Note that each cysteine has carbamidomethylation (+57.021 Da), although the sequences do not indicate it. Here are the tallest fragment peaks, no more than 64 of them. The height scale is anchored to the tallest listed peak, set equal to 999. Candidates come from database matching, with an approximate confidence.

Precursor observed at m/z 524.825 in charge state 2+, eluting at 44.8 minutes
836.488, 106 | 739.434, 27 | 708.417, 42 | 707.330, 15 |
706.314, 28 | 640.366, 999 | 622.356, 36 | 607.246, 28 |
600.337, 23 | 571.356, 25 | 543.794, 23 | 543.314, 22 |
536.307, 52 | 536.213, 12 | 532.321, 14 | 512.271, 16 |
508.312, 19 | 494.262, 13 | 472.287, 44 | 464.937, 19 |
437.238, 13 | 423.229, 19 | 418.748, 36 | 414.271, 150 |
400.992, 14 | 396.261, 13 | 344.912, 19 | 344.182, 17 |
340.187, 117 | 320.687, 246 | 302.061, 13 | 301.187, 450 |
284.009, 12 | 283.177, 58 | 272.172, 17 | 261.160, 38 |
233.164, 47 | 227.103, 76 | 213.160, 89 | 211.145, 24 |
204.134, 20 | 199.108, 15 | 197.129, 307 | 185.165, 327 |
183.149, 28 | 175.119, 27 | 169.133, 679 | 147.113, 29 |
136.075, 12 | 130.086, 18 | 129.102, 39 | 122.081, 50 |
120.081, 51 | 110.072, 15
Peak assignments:
m/z 147.113: y1
m/z 204.134: y2
m/z 301.187: y3
m/z 414.271: y4
m/z 543.314: y5
m/z 640.366: y6
m/z 320.687: y6^2
m/z 739.434: y7
m/z 836.488: y8
m/z 418.748: y8^2
m/z 213.160: b2
m/z 129.102: y1-H2O
m/z 130.086: y1-NH3
m/z 283.177: y3-H2O
m/z 396.261: y4-H2O
m/z 622.356: y6-H2O
m/z 185.165: a2
m/z 169.133: int VP-CO
m/z 183.149: int LP-CO
m/z 197.129: int VP
m/z 199.108: int PE-CO
m/z 211.145: int LP
m/z 227.103: int PE
m/z 340.187: int PEL
m/z 437.238: int PELP
m/z 494.262: int PELPG
m/z 536.307: int PVPEL
Candidate: LVPVPELPGK
How sure: 99%
Other possibilities: n/a
Formula: C50H85N11O13
Theoretical neutral mass: 1047.6328 Da
Backbone bonds with an ion: 8 of 9
Taxon: Homo sapiens
Observed mass: 1047.635 Da

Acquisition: Species sampled: Homo sapiens. The data were collected using HCD fragmentation.